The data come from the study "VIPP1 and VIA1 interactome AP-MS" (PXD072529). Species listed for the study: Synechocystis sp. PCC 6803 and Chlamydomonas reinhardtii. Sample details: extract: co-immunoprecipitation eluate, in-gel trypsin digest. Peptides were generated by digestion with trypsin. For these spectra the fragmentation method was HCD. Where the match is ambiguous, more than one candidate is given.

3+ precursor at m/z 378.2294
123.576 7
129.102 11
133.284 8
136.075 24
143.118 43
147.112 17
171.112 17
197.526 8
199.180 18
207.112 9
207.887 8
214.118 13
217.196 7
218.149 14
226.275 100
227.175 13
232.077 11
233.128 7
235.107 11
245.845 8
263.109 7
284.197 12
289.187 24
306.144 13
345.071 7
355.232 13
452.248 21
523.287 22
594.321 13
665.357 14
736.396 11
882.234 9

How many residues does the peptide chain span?
Length: 12 residues.

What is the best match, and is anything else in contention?
AVLLAAAAYAAK (confidence 99%)

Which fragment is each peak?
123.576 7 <?>
129.102 11 <y1-H2O>
133.284 8 <?>
136.075 24 <immonium Y>
143.118 43 <a2>
147.112 17 <y1>
171.112 17 <b2>
197.526 8 <?>
199.180 18 <int LL-CO>
207.112 9 <int AY-CO>
207.887 8 <?>
214.118 13 <int AAA>
217.196 7 <?>
218.149 14 <y2>
226.275 100 <?>
227.175 13 <int LL>
232.077 11 <?>
233.128 7 <?>
235.107 11 <int AY>
245.845 8 <?>
263.109 7 <?>
284.197 12 <b3>
289.187 24 <y3>
306.144 13 <int AAY>
345.071 7 <?>
355.232 13 <?>
452.248 21 <y4>
523.287 22 <y5>
594.321 13 <y6>
665.357 14 <y7>
736.396 11 <y8>
882.234 9 <?>

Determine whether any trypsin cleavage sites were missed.
Count: 0.